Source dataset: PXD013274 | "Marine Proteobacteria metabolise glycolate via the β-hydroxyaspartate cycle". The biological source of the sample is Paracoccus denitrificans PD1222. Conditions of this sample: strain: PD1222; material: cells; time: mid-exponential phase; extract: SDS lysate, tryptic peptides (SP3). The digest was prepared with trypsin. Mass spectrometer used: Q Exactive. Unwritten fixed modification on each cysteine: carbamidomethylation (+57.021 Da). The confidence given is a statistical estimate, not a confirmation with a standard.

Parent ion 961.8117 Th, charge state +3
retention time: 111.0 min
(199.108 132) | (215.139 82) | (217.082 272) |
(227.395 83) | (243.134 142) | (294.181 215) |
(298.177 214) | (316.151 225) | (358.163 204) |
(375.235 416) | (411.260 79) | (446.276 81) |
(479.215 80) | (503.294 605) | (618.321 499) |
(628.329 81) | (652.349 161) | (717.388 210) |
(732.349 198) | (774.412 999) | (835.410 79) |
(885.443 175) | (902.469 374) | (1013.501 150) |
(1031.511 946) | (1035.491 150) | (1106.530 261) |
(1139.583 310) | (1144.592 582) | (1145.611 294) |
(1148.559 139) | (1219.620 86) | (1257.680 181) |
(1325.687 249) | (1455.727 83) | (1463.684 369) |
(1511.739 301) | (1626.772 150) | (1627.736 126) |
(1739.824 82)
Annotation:
375.235: y3 +SLR
446.276: y4 +A
503.294: y5 +G
618.321: y6 +D
717.388: y7 +V
774.412: y8 +G
902.469: y9 +Q
1031.511: y10 +E
1144.592: y11 +I
1257.680: y12 +L
217.082: b2 +SE
316.151: b3 +V
479.215: b4 +Y
835.410: b7 +LKD
1035.491: b9 +EA
1106.530: b10 +A
1219.620: b11 +L
1463.684: b13 +ED
732.349: b13++
1626.772: b14 +Y
1739.824: b15 +L
885.443: y9-NH3
1013.501: y10-H2O
215.139: internal LE-CO
243.134: internal LE
358.163: internal LED
Potential peptides:
- SEVYLKDEAALEDYLIEQGVDGASLR (confidence 99%)
Modifications: none
Elemental formula: C126H199N31O46
Calculated mass: 2882.4185 Da
Matched intensity: 75%
Cleavages seen: 18 of 25
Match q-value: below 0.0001
Source protein: DNA gyrase subunit B (gyrB, A1AZ36)
Order taken from the database: S1-E2, L5-D7, E8-A9, E12-D13, S24-R26
Likely also present: VPTLGESVSEATVATWFK (2+, m/z 961.51): y2 294.181, b3 298.177, b4 411.260, y5 652.349, y14 1511.739